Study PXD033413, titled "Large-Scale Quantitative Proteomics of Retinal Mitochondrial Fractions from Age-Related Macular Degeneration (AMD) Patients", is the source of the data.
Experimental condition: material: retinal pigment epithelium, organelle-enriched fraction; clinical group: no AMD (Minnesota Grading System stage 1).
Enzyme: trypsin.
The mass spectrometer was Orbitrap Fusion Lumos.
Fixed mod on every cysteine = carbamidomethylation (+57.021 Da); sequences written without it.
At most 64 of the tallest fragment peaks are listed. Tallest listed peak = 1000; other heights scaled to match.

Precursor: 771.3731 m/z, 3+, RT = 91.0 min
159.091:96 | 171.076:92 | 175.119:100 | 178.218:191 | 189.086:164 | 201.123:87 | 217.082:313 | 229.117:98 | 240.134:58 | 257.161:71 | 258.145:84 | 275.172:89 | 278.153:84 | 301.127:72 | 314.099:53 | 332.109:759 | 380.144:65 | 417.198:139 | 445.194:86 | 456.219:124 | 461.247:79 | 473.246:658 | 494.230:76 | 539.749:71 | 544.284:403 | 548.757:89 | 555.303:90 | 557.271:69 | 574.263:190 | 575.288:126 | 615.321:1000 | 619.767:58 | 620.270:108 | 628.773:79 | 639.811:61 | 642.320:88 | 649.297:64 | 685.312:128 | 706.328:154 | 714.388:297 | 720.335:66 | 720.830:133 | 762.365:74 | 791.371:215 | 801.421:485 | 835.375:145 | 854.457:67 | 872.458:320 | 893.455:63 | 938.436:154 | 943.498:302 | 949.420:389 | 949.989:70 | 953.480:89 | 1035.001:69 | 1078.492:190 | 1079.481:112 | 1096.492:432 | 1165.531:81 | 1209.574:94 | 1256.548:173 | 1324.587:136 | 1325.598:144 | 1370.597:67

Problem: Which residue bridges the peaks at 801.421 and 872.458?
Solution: The residue mass of alanine (A) is 71.037, which matches the gap of 71.037.

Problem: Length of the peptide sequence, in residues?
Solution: The peptide has 24 residues.

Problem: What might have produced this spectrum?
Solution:
1) DPDIHAAAFGTCLAASVAAPGSGR [99%]

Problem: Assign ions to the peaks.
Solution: 175.12 [y1]; 201.12 [internal-DI-CO]; 229.12 [internal-DI]; 240.13 [internal-AAP]; 258.15 [internal-ASV]; 456.22 [y5-NH3]; 473.25 [y5]; 539.75 [b11-H2O^2]; 544.28 [y6]; 548.76 [b11^2]; 615.32 [y7]; 619.77 [b12-H2O^2]; 628.77 [b12^2]; 649.30 [b6]; 685.31 [b13^2]; 714.39 [y8]; 720.34 [b7]; 720.83 [b14^2]; 791.37 [b8]; 801.42 [y9]; 854.46 [y10-H2O]; 872.46 [y10]; 938.44 [b9]; 943.50 [y11]; 1078.49 [b11-H2O]; 1256.55 [b12]
Probably co-isolated: SEDLFNEMNWQK [z=2] - 217.08 [b2]; 275.17 [y2]; 332.11 [b3]; 445.19 [b4]; 461.25 [y3]; 835.38 [y6]; 949.42 [y7]; 1096.49 [y8]; 1209.57 [y9]